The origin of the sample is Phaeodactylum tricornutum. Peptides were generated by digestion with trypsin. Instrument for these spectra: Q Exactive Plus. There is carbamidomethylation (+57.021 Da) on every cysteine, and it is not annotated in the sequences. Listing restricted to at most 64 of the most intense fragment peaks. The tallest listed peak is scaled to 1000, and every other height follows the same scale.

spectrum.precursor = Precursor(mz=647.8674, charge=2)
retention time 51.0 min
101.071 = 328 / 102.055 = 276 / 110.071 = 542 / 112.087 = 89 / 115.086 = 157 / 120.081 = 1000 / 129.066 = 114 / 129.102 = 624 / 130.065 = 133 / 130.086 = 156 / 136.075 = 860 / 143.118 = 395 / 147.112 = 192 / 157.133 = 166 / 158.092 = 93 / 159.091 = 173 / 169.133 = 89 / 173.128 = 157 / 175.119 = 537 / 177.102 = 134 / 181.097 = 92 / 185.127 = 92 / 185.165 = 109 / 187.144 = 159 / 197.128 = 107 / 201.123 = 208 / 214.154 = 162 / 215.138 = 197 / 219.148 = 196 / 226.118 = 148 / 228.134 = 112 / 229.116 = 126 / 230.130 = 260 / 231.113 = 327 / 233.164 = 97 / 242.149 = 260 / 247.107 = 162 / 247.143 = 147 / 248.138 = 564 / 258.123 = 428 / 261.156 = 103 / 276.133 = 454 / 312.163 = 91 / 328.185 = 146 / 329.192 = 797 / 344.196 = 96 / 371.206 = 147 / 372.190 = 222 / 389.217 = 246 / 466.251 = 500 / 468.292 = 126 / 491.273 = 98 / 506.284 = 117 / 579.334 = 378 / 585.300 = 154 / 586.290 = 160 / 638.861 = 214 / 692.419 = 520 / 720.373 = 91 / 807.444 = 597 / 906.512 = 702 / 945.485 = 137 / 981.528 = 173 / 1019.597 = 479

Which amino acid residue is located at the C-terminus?
R = arginine.

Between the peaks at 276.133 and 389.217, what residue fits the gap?
With a residue mass of 113.084, leucine or isoleucine (L/I) matches the gap of 113.084.

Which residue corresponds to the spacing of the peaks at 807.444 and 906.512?
Delta = 99.068; match: valine (V) (residue mass 99.068).

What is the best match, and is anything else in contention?
QFIVDIIHPGR
Certainty: 99%

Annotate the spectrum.
101.07 a1, 110.07 Imm-H, 112.09 Imm-R-NH3, 120.08 Imm-F, 158.09 y1-NH3, 175.12 y1, 201.12 DI-CO internal, 229.12 DI internal, 233.16 FI-CO internal, 248.14 a2, 258.12 b2-H2O, 261.16 FI internal, 276.13 b2, 312.16 y3-NH3, 328.19 IVD internal, 329.19 y3, 371.21 b3-H2O, 372.19 b3-NH3, 389.22 b3, 466.25 y4, 579.33 y5, 585.30 b5-H2O, 586.29 b5-NH3, 638.86 parent-H2O++, 692.42 y6, 807.44 y7, 906.51 y8, 1019.60 y9